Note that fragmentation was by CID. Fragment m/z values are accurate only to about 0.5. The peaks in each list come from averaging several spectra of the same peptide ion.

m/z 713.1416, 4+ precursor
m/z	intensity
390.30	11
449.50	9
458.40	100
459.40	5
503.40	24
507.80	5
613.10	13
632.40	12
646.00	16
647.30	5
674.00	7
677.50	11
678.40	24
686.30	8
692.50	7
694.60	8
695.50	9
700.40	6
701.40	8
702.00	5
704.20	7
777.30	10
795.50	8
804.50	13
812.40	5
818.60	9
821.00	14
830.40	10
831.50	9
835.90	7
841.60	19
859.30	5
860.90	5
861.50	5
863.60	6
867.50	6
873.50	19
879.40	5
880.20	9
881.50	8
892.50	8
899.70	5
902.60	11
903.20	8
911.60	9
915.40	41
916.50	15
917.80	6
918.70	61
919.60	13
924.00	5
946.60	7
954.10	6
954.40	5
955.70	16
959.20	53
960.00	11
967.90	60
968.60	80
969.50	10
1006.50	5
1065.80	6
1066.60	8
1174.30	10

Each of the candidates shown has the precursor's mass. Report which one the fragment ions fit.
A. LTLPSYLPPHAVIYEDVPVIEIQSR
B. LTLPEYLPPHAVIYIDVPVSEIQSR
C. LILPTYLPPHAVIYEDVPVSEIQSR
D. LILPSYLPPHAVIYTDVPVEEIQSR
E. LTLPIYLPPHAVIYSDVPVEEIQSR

Option: B; peptide: LTLPEYLPPHAVIYIDVPVSEIQSR. Matched b and y fragment ions: 8 for A, 18 for B, 16 for C, 6 for D and 12 for E.

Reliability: 0.99
Assignments:
ion	m/z
y8(2+)	458.40
b16(2+)	918.70
b17(2+)	967.90
b17-H2O(2+)	959.20
y8	915.40
y4	503.40
y22(3+)	841.60
y8 13C	916.50
b14(2+)	804.50
y5	632.40
y3	390.30
b21(2+)	1174.30
b7	830.40
y7	818.60
y6-H2O	701.40
y9(2+)	507.80